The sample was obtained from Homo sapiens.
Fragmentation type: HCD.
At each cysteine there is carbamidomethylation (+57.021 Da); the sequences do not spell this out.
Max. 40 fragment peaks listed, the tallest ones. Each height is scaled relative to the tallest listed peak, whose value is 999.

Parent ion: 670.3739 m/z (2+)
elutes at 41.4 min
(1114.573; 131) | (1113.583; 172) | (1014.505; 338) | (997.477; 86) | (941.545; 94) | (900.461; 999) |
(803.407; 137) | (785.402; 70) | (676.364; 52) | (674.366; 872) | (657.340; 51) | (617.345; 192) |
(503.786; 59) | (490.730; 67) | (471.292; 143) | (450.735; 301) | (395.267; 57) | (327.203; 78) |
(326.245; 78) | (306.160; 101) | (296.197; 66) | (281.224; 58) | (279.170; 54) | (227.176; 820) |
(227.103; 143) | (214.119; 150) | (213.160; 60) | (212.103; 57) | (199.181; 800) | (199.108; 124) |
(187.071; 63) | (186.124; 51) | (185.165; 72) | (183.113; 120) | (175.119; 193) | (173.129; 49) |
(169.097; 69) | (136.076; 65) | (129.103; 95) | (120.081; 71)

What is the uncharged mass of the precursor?
The m/z less the proton mass (1.00728), all multiplied by 2, is 1338.733 Da.

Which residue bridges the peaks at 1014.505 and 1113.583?
The two peaks differ by 99.078; this matches valine (V), residue mass 99.068.

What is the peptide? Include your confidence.
LLVNPEGPTLMR
P(correct): 99%

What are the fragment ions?
175.119,y1
185.165,int(LV-28)
186.124,int(VN-28)
187.071,int(EG)
199.108,int(PT)
199.181,a2
212.103,int(NP)
213.160,int(LV)
214.119,int(VN)
227.103,int(PE)
227.176,b2
306.160,y2
326.245,b3
327.203,int(LVN)
450.735,y8(2+)
617.345,y5
657.340,y6-17
674.366,y6
785.402,y7-18
803.407,y7
900.461,y8
997.477,y9-17
1014.505,y9
1113.583,y10